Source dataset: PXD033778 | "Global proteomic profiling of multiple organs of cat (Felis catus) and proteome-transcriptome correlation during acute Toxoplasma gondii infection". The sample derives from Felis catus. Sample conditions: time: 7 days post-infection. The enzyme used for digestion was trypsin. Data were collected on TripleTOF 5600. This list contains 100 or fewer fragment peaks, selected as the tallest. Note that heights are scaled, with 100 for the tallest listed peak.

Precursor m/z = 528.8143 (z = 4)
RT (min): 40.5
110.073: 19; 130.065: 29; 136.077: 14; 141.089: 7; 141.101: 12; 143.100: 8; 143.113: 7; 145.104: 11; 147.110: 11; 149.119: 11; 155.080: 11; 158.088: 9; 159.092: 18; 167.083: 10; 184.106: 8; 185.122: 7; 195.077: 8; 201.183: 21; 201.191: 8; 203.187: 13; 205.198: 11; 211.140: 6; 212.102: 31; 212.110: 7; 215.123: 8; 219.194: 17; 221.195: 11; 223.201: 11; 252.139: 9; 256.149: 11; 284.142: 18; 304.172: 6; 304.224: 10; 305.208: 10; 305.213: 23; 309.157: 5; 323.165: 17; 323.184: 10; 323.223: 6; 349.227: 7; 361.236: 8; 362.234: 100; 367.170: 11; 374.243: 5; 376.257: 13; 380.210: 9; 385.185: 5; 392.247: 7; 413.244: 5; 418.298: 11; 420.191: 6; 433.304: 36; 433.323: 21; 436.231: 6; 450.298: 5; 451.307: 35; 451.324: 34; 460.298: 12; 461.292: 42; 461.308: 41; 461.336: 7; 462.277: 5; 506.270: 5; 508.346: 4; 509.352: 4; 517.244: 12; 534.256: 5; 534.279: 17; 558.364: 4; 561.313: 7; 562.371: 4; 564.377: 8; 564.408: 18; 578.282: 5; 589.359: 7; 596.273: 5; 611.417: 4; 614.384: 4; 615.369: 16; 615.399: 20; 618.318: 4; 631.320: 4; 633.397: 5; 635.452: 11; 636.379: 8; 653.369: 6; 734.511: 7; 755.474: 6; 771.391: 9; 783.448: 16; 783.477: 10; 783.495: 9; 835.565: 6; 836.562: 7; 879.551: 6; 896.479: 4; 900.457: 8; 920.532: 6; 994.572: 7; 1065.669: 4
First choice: [+304.2054]-GVPGPAPNPWTVALK[+304.2054]
How sure: 0.99
Modified residues: an iTRAQ 8-plex tag on the N-terminus and an iTRAQ 8-plex tag on K15 | Formula: C85[13C]14H158N24[15N]2O24 | Theoretical neutral mass: 2111.2353 Da | Explained intensity: 25% | Backbone bonds with an ion: 10 of 14 | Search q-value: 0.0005 | Measured neutral mass: 2111.228 Da | Order taken from the database: G4-A6, P7-N8, P9-W10
Peak identities:
y1: 451.324
y2: 564.408
y3: 635.452
y4: 734.511
y5: 835.565
b1: 362.234
b2: 461.308
b3: 558.364
b6: 783.477
b8: 994.572
int(PGP): 252.139
int(PNP): 309.157
W immonium: 159.092
cleaved tag: 305.213